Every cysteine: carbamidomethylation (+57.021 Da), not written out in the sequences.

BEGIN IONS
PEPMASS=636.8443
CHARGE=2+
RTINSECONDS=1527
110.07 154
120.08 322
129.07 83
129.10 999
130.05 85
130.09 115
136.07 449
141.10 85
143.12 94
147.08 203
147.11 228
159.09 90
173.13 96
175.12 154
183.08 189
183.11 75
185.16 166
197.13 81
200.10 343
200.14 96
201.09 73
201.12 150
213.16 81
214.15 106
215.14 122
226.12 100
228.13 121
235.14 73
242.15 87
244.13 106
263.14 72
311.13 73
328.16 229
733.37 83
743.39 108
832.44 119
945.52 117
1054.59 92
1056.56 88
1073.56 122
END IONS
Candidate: AQQIVDATDKLA
Certainty: fairly high
PTMs: none | Calculated mass: 1271.6721 Da | Precursor error: +1.5 ppm | Matched intensity: 20% | Backbone bonds with an ion: 4 of 11 | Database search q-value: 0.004 | Precursor neutral mass: 1271.674 Da | Stretches of unproven order: A1-Q2, D6-A12
Matched peaks: 733.37 y7, 832.44 y8, 945.52 y9, 200.10 b2, 328.16 b3, 1056.56 y10-NH3, 183.08 b2-NH3, 311.13 b3-NH3

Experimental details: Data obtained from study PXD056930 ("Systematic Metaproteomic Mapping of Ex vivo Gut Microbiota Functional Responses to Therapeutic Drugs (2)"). Sample conditions: organism: human gut metagenome; material: feces (ex vivo cultured gut microbiota). The peptides come from proteins digested with trypsin. Measured on Orbitrap Exploris 480 (HCD).